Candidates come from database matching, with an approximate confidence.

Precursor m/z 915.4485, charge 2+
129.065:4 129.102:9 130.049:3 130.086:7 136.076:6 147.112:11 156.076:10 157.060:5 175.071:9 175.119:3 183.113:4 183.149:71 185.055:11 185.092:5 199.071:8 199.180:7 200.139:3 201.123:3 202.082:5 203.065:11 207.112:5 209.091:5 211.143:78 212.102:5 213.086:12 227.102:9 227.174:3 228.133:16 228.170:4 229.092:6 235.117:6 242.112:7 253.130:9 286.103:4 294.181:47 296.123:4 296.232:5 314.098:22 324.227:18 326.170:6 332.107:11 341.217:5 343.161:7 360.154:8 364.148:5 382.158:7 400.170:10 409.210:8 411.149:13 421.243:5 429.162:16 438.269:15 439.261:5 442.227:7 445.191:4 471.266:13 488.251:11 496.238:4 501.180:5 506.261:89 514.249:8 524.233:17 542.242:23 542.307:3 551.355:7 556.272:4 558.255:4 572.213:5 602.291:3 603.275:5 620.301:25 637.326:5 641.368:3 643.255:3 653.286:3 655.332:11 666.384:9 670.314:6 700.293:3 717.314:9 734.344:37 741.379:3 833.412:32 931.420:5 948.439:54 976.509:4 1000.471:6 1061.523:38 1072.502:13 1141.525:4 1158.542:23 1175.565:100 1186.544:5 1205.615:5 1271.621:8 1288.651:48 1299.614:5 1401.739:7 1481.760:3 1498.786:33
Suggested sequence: N[Deamidated]SEPLINLDVNNPDFK [99%]
Mods: deamidation on N1
Monoisotopic mass: 1828.8843 Da
Bond coverage: 14 of 15
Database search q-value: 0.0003
Precursor neutral mass: 1828.882 Da
Peak assignments:
mz,ion
147.112,y1
294.181,y2
409.210,y3
506.261,y4
620.301,y5
734.344,y6
833.412,y7
948.439,y8
1061.523,y9
1175.565,y10
1288.651,y11
1401.739,y12
1498.786,y13
203.065,b2
332.107,b3
429.162,b4
542.242,b5
655.332,b6
129.102,y1-H2O
130.086,y1-NH3
488.251,y4-H2O
602.291,y5-H2O
603.275,y5-NH3
717.314,y6-NH3
931.420,y8-NH3
1158.542,y10-NH3
1271.621,y11-NH3
1481.760,y13-NH3
741.379,y13-NH3²⁺
185.055,b2-H2O
314.098,b3-H2O
411.149,b4-H2O
524.233,b5-H2O
175.071,a2
514.249,a5
183.149,int PL-CO
185.092,int PD-CO
199.180,int LI-CO
200.139,int IN-CO
209.091,int EP-H2O
211.143,int PL
212.102,int NP
213.086,int PD
227.102,int EP
227.174,int LI
228.133,int IN
229.092,int NN
324.227,int PLI
341.217,int LIN
343.161,int NLD
360.154,int PDF
438.269,int PLIN
442.227,int NLDV
551.355,int PLINL
666.384,int PLINLD

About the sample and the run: The sample was sourced from Rattus norvegicus. The proteins had been digested by trypsin. What were the spectra measured on? Q Exactive. Note that fragments of known charge are reported as if singly charged.